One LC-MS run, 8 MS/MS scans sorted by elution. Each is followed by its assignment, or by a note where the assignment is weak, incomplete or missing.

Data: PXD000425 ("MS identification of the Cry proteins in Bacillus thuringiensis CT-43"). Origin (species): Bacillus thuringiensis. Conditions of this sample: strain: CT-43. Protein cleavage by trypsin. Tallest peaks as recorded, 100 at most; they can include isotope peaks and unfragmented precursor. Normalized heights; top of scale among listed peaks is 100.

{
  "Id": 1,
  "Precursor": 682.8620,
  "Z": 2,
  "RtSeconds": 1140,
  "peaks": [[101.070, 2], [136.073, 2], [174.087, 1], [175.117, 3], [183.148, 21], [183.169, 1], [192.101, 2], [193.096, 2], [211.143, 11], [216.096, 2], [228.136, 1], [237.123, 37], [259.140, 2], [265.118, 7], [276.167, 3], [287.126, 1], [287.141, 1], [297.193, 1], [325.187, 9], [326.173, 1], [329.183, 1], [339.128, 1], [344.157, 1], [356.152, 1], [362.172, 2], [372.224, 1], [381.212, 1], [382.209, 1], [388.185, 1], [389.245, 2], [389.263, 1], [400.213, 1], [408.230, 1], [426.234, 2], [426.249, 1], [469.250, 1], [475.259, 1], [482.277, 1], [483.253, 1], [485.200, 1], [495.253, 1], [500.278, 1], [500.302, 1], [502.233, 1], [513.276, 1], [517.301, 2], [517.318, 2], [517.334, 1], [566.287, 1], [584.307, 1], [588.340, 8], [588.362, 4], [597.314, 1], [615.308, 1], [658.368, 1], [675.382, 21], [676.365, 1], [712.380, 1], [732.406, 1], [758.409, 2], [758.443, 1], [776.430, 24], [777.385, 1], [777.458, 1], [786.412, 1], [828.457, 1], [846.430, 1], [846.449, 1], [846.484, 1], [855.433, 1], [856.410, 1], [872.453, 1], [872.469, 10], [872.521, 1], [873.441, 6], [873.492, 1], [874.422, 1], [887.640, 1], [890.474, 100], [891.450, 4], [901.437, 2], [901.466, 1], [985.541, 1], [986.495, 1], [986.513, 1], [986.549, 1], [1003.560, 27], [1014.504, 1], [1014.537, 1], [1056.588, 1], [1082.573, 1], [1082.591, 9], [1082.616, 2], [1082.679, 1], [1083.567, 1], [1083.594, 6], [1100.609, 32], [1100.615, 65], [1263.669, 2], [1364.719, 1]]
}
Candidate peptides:
1. TYPINTSAQLTR	0.99
PTMs: none
Observed mass: 1363.709 Da
Residues whose order the peaks leave open: none
Fragment assignments:
m/z 175.12: y1
m/z 276.17: y2
m/z 389.25: y3
m/z 517.30: y4
m/z 588.34: y5
m/z 675.38: y6
m/z 776.43: y7
m/z 890.47: y8
m/z 1003.56: y9
m/z 1100.61: y10
m/z 1263.67: y11
m/z 265.12: b2
m/z 362.17: b3
m/z 475.26: b4
m/z 777.39: b7
m/z 259.14: y2-NH3
m/z 372.22: y3-NH3
m/z 500.28: y4-NH3
m/z 329.18: y6-H2O++
m/z 758.41: y7-H2O
m/z 872.47: y8-H2O
m/z 873.44: y8-NH3
m/z 985.54: y9-H2O
m/z 986.51: y9-NH3
m/z 1082.59: y10-H2O
m/z 1083.57: y10-NH3
m/z 344.16: b3-H2O
m/z 237.12: a2
m/z 1364.72: precursor
m/z 183.15: internal PI-CO
m/z 211.14: internal PI
m/z 216.10: internal NT
m/z 228.14: internal IN
m/z 325.19: internal PIN
m/z 388.19: internal TSAQ
m/z 426.23: internal PINT
m/z 584.31: internal PINTSA
m/z 101.07: imm. Q
m/z 136.07: imm. Y

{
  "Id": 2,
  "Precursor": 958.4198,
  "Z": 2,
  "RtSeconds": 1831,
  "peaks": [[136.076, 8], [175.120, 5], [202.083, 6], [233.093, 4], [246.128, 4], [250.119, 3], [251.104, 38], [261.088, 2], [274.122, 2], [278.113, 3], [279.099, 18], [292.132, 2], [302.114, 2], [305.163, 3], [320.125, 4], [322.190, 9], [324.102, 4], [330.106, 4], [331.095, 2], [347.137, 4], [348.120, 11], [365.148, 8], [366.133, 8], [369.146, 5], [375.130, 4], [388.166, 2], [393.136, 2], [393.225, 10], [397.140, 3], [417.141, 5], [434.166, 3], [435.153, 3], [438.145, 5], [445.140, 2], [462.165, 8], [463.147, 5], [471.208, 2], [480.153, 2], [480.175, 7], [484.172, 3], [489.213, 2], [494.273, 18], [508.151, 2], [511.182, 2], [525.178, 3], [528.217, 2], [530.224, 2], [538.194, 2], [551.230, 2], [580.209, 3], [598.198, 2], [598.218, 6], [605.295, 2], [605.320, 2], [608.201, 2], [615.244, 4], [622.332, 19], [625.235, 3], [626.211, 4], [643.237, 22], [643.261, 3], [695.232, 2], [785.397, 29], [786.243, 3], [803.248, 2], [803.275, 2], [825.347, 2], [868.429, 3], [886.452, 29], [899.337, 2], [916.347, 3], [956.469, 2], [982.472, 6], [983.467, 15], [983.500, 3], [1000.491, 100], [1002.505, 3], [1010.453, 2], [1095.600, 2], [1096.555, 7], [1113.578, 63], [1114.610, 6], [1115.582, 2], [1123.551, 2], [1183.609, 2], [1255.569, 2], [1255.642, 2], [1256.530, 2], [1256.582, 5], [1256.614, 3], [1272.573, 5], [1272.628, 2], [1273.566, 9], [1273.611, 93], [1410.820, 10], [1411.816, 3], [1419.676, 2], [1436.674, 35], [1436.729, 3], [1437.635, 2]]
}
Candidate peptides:
1. DYSNYC[+57.0215]INTYQTAFR	0.99
PTMs: carbamidomethylation on C6
Observed mass: 1914.825 Da
Residues whose order the peaks leave open: D1-Y2
Fragment assignments:
m/z 175.12: y1
m/z 322.19: y2
m/z 393.23: y3
m/z 494.27: y4
m/z 622.33: y5
m/z 785.40: y6
m/z 886.45: y7
m/z 1000.49: y8
m/z 1113.58: y9
m/z 1273.61: y10
m/z 1436.67: y11
m/z 279.10: b2
m/z 366.13: b3
m/z 480.18: b4
m/z 643.24: b5
m/z 803.28: b6
m/z 916.35: b7
m/z 305.16: y2-NH3
m/z 868.43: y7-H2O
m/z 982.47: y8-H2O
m/z 983.47: y8-NH3
m/z 1096.56: y9-NH3
m/z 1256.58: y10-NH3
m/z 261.09: b2-H2O
m/z 348.12: b3-H2O
m/z 462.17: b4-H2O
m/z 463.15: b4-NH3
m/z 625.24: b5-H2O
m/z 626.21: b5-NH3
m/z 786.24: b6-NH3
m/z 899.34: b7-NH3
m/z 251.10: a2
m/z 615.24: a5
m/z 202.08: internal SN
m/z 246.13: internal C[+57.0215]I-CO
m/z 250.12: internal NY-CO
m/z 274.12: internal C[+57.0215]I
m/z 278.11: internal NY
m/z 292.13: internal YQ
m/z 324.10: internal YC[+57.0215]
m/z 347.14: internal YSN-H2O
m/z 365.15: internal YSN
m/z 388.17: internal C[+57.0215]IN
m/z 438.15: internal NYC[+57.0215]
m/z 489.21: internal C[+57.0215]INT
m/z 525.18: internal SNYC[+57.0215]
m/z 551.23: internal NYC[+57.0215]I
m/z 136.08: imm. Y

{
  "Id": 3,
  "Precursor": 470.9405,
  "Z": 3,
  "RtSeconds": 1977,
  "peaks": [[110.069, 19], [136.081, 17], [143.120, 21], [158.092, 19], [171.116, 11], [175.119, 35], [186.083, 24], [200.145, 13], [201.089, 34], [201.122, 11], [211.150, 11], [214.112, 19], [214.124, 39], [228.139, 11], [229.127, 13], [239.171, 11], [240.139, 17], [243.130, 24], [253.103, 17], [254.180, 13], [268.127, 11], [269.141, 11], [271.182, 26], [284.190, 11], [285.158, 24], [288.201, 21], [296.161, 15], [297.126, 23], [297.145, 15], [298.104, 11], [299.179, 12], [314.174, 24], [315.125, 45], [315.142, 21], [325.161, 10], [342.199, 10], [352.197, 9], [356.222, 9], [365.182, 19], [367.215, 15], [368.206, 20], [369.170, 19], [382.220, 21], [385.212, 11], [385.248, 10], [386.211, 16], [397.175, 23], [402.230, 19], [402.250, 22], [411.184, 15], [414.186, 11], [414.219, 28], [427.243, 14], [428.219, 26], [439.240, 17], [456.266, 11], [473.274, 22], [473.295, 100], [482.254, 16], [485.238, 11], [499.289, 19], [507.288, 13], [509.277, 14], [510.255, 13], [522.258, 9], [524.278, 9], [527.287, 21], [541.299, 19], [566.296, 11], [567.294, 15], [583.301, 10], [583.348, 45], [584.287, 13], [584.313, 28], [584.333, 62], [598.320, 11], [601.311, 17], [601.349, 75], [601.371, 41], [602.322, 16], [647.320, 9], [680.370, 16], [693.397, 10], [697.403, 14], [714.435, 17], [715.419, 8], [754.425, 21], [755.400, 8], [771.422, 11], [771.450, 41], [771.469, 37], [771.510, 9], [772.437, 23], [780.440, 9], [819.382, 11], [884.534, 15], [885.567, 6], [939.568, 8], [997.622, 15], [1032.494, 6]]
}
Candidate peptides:
1. VNAELIGLQANIR	0.99
PTMs: none
Observed mass: 1409.800 Da
Residues whose order the peaks leave open: V1-N2
Fragment assignments:
m/z 175.12: y1
m/z 288.20: y2
m/z 402.25: y3
m/z 473.27: y4
m/z 601.35: y5
m/z 714.44: y6
m/z 771.45: y7
m/z 884.53: y8
m/z 997.62: y9
m/z 214.12: b2
m/z 285.16: b3
m/z 527.29: b5
m/z 158.09: y1-NH3
m/z 271.18: y2-NH3
m/z 385.21: y3-NH3
m/z 456.27: y4-NH3
m/z 584.31: y5-NH3
m/z 697.40: y6-NH3
m/z 754.43: y7-NH3
m/z 268.13: b3-NH3
m/z 397.18: b4-NH3
m/z 509.28: b5-H2O
m/z 510.26: b5-NH3
m/z 680.37: b7-NH3
m/z 499.29: a5
m/z 296.16: internal AEL-H2O
m/z 314.17: internal AEL
m/z 356.22: internal ELI
m/z 428.22: internal NAEL

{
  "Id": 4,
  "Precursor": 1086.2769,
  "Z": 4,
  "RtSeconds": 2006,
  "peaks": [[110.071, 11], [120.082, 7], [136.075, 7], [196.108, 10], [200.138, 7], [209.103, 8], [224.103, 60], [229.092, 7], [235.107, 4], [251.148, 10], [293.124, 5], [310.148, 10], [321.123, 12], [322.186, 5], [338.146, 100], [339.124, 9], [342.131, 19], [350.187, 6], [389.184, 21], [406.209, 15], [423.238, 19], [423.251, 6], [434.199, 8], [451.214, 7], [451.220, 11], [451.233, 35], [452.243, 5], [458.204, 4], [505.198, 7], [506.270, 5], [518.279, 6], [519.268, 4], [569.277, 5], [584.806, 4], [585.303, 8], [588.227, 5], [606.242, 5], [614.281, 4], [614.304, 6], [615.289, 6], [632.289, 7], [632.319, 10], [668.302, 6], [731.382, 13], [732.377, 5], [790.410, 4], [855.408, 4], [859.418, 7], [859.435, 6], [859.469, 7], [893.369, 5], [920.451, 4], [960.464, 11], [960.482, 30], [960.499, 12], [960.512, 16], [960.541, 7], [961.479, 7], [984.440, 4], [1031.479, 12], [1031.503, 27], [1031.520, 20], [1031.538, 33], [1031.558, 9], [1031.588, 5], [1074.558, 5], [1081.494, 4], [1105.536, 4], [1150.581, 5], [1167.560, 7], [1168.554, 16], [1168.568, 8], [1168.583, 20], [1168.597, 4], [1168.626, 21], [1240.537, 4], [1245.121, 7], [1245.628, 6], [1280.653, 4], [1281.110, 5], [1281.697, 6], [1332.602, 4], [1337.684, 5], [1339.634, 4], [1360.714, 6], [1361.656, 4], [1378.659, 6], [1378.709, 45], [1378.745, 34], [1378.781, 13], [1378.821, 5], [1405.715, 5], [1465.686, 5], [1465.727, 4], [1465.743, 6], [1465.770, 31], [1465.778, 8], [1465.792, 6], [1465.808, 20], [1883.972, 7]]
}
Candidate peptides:
1. KNNIHAVHDNGSM[+15.9949]IHLAPNDYTGFTISPIHATQVNNQTR	0.85
2. another sequence or form	0.15
PTMs: oxidation on M13
Protein's organism: Bacillus thuringiensis
Observed mass: 4341.078 Da
Residues whose order the peaks leave open: K1-D20, Y21-T22, G23-I26, P28-I29, N35-R39
Fragment assignments:
m/z 632.32: y5
m/z 731.38: y6
m/z 859.44: y7
m/z 960.48: y8
m/z 1031.52: y9
m/z 1168.58: y10
m/z 584.81: y10++
m/z 1378.71: y12
m/z 1465.74: y13
m/z 1883.97: y17
m/z 1074.56: y19++
m/z 614.30: y5-H2O
m/z 615.29: y5-NH3
m/z 1150.58: y10-H2O
m/z 1360.71: y12-H2O
m/z 506.27: b9-H2O++
m/z 1031.50: b19-H2O++
m/z 310.15: internal HAT
m/z 322.19: internal IHA
m/z 423.24: internal IHAT
m/z 110.07: imm. H
m/z 120.08: imm. F
m/z 136.08: imm. Y

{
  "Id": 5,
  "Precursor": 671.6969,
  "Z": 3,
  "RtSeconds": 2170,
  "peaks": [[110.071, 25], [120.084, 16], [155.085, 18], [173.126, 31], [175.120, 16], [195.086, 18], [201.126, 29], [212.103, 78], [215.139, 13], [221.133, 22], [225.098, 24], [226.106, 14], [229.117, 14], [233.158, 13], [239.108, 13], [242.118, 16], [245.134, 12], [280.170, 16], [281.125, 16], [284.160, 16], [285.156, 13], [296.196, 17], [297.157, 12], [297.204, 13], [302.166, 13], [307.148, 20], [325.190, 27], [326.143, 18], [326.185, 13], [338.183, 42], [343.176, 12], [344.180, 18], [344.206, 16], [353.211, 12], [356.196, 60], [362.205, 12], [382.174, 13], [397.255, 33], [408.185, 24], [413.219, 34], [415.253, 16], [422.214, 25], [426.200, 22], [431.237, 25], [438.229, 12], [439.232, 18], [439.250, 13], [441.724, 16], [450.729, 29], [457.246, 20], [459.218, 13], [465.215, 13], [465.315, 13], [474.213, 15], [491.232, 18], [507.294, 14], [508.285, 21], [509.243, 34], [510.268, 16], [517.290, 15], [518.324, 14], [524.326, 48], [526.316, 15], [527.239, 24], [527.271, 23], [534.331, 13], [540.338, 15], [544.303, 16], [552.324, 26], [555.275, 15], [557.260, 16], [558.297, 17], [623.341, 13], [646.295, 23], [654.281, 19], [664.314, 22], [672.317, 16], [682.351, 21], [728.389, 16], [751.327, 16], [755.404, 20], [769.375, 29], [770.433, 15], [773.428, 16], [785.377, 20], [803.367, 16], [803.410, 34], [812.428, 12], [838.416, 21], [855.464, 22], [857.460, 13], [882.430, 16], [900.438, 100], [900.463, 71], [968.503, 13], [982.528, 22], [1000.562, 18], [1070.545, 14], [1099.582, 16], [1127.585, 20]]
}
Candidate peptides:
1. LSITFPNIGGLPGSTTTHSL	0.99
PTMs: none
Observed mass: 2012.069 Da
Residues whose order the peaks leave open: L1-S2, I3-T4, F5-N7, G13-T15, H18-L20
Fragment assignments:
m/z 356.20: y3
m/z 457.25: y4
m/z 558.30: y5
m/z 803.41: y8
m/z 900.44: y9
m/z 450.73: y9++
m/z 1070.55: y11
m/z 1127.59: y12
m/z 201.13: b2
m/z 415.25: b4
m/z 773.43: b7
m/z 1000.56: b10
m/z 338.18: y3-H2O
m/z 439.23: y4-H2O
m/z 785.38: y8-H2O
m/z 882.43: y9-H2O
m/z 441.72: y9-H2O++
m/z 555.28: y12-H2O++
m/z 296.20: b3-H2O
m/z 397.26: b4-H2O
m/z 755.40: b7-H2O
m/z 982.53: b10-H2O
m/z 173.13: a2
m/z 242.12: internal PGS
m/z 285.16: internal NIG
m/z 325.19: internal PNI
m/z 552.32: internal PNIGGL
m/z 110.07: imm. H
m/z 120.08: imm. F

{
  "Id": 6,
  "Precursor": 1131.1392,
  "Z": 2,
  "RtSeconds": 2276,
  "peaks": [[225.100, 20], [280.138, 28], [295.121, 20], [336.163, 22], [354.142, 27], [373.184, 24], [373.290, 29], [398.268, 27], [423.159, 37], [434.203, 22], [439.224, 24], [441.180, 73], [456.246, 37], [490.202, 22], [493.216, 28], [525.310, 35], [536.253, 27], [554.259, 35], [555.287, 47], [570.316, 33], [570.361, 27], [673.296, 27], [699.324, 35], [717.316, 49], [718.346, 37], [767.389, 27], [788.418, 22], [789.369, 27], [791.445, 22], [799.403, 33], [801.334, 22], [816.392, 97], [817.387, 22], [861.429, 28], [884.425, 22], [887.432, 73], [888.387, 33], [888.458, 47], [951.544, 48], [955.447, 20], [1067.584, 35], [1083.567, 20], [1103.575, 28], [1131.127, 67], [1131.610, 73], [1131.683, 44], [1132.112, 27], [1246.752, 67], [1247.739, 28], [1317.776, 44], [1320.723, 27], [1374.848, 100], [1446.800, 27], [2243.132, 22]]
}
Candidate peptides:
1. TDHSLYVAPVVGTVSSFLLKK	0.90
PTMs: none
Observed mass: 2260.264 Da
Residues whose order the peaks leave open: T1-H3, P9-V10, V11-K21
Fragment assignments:
m/z 1374.85: y13
m/z 354.14: b3
m/z 441.18: b4
m/z 554.26: b5
m/z 717.32: b6
m/z 816.39: b7
m/z 887.43: b8
m/z 1083.57: b10
m/z 423.16: b4-H2O
m/z 536.25: b5-H2O
m/z 699.32: b6-H2O

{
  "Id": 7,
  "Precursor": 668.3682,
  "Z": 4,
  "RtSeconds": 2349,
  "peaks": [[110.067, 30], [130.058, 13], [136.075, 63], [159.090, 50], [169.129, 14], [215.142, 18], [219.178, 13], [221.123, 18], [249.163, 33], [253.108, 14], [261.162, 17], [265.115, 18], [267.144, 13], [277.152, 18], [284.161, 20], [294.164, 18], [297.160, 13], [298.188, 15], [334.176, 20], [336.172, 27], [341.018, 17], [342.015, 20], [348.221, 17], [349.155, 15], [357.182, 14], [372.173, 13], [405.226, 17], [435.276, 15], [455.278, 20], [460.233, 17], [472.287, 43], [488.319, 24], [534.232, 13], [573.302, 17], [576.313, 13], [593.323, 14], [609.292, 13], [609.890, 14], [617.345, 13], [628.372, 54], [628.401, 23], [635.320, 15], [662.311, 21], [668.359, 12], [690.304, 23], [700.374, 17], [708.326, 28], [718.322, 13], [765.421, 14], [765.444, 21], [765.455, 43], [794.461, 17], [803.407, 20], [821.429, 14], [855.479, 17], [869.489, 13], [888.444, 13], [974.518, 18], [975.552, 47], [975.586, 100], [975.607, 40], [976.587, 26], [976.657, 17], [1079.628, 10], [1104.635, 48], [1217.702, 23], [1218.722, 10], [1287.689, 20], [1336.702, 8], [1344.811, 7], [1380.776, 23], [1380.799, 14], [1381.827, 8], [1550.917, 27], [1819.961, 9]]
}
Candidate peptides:
1. TESYAGVLLWGIYLEPIHGVPTVR	0.90
PTMs: none
Observed mass: 2669.444 Da
Residues whose order the peaks leave open: T1-V7, L9-I12, P16-I17, G19-V20, P21-R24
Fragment assignments:
m/z 472.29: y4
m/z 628.37: y6
m/z 765.44: y7
m/z 975.59: y9
m/z 1104.64: y10
m/z 1217.70: y11
m/z 1380.78: y12
m/z 617.35: y16+++
m/z 708.33: b7
m/z 534.23: b5-H2O
m/z 690.30: b7-H2O
m/z 803.41: b8-H2O
m/z 405.23: internal PIHG
m/z 136.08: imm. Y
m/z 159.09: imm. W
m/z 976.59: y9 13C

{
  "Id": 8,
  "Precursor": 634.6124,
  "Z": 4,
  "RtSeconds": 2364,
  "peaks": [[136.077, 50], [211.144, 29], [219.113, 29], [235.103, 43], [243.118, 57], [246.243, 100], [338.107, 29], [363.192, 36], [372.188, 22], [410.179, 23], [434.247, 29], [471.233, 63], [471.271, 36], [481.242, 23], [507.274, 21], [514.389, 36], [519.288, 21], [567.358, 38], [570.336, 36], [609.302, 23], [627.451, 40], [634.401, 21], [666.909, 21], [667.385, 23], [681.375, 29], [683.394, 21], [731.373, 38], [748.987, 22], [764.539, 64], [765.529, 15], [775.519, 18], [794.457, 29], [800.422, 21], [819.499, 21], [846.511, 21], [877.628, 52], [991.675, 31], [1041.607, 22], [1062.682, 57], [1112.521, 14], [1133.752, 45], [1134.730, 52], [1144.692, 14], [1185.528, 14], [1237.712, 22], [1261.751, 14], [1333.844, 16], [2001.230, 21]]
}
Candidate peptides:
1. NQEVPLLM[+15.9949]VYAQAANLHLLLLR	0.55
2. another sequence or form	0.45
Observed mass: 2534.420 Da
Fragment assignments:
m/z 627.45: y5
m/z 1062.68: y9
m/z 567.36: y10++
m/z 1261.75: y11
m/z 666.91: y12++
m/z 136.08: imm. Y